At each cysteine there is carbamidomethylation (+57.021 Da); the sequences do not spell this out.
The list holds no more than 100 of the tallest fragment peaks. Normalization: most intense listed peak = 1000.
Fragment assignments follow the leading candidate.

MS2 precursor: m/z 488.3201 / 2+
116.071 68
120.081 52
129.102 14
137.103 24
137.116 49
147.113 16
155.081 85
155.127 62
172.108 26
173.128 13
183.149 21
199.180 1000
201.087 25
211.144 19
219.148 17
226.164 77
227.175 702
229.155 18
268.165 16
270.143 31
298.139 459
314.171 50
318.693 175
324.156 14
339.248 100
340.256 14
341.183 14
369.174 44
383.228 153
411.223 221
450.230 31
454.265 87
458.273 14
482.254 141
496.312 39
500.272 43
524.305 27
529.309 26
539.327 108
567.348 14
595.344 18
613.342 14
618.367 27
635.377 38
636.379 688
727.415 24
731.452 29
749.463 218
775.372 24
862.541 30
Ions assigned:
500.272  y4
636.379  y5
318.693  y5^2
749.463  y6
862.541  y7
227.175  b2
340.256  b3
482.254  y4-H2O
618.367  y5-H2O
731.452  y6-H2O
199.180  a2
Candidate: LLLK[Label:13C(6)15N(2)]EVSR[Label:13C(6)15N(4)]
Match confidence: 95%
Runners-up: n/a
Modified residues: a heavy SILAC label on K4 and a heavy SILAC label on R8
Chemical formula: C31[13C]12H80N6[15N]6O12
Precursor error: +1.3 ppm
Cleavages seen: 4 of 7
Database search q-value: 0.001
Neutral mass: 974.626 Da
Order not fixed by the main ion series: E5-R8

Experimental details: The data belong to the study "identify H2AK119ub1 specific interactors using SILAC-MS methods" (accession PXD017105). This one is from Homo sapiens. Conditions of this sample: strain: HEK293T; material: nuclear extract pull-down; extract: mononucleosome pull-down, in-gel digest; bait: H2AK119ub1 mononucleosome and unmodified H2A mononucleosome mixed. Digestion was done with trypsin. Instrument: Q Exactive; fragmentation: HCD.